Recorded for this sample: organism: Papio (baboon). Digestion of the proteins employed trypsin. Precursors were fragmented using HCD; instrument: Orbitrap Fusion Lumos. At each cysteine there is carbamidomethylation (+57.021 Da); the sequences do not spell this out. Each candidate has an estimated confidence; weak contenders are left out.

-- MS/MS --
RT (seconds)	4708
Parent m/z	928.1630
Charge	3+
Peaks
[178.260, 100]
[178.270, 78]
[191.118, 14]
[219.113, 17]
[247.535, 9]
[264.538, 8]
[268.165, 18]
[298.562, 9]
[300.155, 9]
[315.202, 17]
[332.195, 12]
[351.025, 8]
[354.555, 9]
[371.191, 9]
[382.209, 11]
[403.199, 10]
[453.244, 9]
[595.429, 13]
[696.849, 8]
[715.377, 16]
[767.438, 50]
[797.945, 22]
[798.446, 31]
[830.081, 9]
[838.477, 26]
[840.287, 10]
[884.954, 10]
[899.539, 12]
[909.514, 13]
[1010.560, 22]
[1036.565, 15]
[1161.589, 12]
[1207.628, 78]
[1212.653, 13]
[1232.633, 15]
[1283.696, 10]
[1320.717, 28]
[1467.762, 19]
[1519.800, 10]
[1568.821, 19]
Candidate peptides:
  AFLADPSAFVAAAPVAATTTAAPAAAAAPAK: fairly confident, 90%
Modified residues: none; Precursor mass error: -1.1 ppm; Bond coverage: 11 of 30; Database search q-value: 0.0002; Source protein: 60S acidic ribosomal protein P0 (RPLP0, A0A2I3MMC5)
Annotated peaks: 315.202 -> y3+; 767.438 -> y9+; 838.477 -> y10+; 909.514 -> y11+; 1010.560 -> y12+; 1212.653 -> y14+; 1283.696 -> y15+; 219.113 -> b2+; 332.195 -> b3+; 1161.589 -> b12+; 1232.633 -> b13+; 191.118 -> a2+; 268.165 -> int. APV; 300.155 -> int. LAD; 382.209 -> int. PAAAA; 403.199 -> int. PSAF; 453.244 -> int. PAAAAA